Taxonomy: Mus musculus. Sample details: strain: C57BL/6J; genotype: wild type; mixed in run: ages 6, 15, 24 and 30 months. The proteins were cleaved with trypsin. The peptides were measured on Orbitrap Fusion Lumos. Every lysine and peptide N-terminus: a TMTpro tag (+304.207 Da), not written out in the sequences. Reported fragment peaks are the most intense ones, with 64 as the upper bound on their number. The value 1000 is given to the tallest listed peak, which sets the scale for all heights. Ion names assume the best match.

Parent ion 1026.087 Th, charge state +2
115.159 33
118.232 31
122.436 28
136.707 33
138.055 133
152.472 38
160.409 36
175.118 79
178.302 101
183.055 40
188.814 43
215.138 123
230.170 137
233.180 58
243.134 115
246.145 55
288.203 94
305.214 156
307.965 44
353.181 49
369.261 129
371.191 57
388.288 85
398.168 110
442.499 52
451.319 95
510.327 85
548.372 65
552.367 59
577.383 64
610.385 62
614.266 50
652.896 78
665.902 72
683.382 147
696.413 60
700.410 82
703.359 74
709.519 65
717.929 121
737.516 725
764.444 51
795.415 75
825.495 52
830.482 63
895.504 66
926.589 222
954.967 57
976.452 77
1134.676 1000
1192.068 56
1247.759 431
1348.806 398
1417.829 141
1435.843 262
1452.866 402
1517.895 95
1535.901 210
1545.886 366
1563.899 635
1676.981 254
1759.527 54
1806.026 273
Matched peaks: y2 +IN at 246.145; y6 at 703.359; b1 +K at 737.516; b5 at 1134.676; b6 +I at 1247.759; b7 +T at 1348.806; b8 +S at 1435.843; b9 +Q at 1563.899; b10 +L at 1676.981; b11 +E at 1806.026; b7-18^2 at 665.902; b8-18 at 1417.829; b9-18 at 1545.886; b10-17^2 at 830.482; a1 at 709.519; a9 at 1535.901; IT internal at 215.138; LE internal at 243.134; QLE-18 internal at 353.181; QLE internal at 371.191; PAND internal at 398.168; cleaved tag at 305.214
First choice: KPANDITSQLEIN
Posterior probability: 99%
Other possibilities: none
PTMs: only the fixed ones
Molecular formula: C77[13C]14H153N19[15N]4O29
Calculated mass: 2050.1556 Da
Share of listed intensity explained: 63%
Bond coverage: 8 of 12
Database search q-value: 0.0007
From protein: SERPINE1 mRNA-binding protein 1 (Serbp1, Q9CY58)
Organism: Mus musculus
Cleavage: one end was not made by the enzyme